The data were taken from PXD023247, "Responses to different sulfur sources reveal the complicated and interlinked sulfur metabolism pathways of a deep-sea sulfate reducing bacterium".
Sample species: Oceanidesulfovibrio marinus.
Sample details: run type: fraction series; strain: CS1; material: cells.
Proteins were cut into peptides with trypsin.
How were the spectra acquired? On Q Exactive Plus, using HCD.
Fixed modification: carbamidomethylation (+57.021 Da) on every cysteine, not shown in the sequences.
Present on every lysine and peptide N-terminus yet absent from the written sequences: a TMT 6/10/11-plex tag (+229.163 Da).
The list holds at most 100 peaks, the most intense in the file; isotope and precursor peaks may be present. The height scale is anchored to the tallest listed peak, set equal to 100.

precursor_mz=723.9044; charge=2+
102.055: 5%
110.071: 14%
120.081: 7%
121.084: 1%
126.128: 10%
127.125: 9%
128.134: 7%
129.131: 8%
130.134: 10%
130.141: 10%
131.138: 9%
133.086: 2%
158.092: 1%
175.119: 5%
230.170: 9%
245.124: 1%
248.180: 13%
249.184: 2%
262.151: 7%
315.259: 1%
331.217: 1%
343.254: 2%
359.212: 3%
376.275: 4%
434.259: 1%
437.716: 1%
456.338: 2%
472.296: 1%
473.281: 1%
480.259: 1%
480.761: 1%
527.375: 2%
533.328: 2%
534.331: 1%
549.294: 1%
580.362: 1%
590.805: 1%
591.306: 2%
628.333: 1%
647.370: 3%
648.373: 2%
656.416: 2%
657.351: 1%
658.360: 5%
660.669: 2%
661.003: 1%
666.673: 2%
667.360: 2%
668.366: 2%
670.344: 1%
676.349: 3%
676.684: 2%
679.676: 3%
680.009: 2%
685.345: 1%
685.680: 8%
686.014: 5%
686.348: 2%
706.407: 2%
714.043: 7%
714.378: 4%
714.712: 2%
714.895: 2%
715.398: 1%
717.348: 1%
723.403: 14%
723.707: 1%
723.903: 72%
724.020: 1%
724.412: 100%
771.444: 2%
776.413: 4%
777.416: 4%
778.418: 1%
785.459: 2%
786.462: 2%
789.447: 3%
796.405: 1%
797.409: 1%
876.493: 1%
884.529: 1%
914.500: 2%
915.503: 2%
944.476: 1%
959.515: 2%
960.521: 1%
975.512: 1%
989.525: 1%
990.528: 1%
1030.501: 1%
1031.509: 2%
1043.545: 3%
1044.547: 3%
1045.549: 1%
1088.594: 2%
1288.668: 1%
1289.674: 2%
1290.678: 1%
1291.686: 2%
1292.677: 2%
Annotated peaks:
- imm. E, 102.055
- tag reporter, 126.128
- tag reporter, 127.125
- tag reporter, 128.134
- tag reporter, 129.131
- tag reporter, 130.134
- tag reporter, 130.141
- tag reporter, 131.138
- y1-NH3, 158.092
- y1, 175.119
- tag ion, 230.170
- y2-NH3, 245.124
- y2, 262.151
- a1, 331.217
- b1, 359.212
- b2, 472.296
- b4, 658.360
- prec-H2O++, 714.895
- prec-H2O++ isotope, 715.398
- prec++, 723.903
- b5, 771.444
- y7, 789.447
- b6, 884.529
- y9, 975.512
- y10, 1088.594
Top candidate: ELADIIATESR (0.99)
Mods: only the fixed ones
Chemical formula: C59[13C]4H108N15[15N]O22
Monoisotopic mass: 1445.7929 Da
Precursor mass error: +1.0 ppm
Backbone bonds with an ion: 7 of 10
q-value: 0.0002
Species: Oceanidesulfovibrio marinus
Another precursor seems to contribute: FGVNEVNFSFEGHQVAR, charge 3, m/z 722.70; its peaks: b2 434.259, y4 473.281, b3 533.328, b4 647.370, y6 667.360, b5 776.413, y7 796.405, b7 989.525, y9 1030.501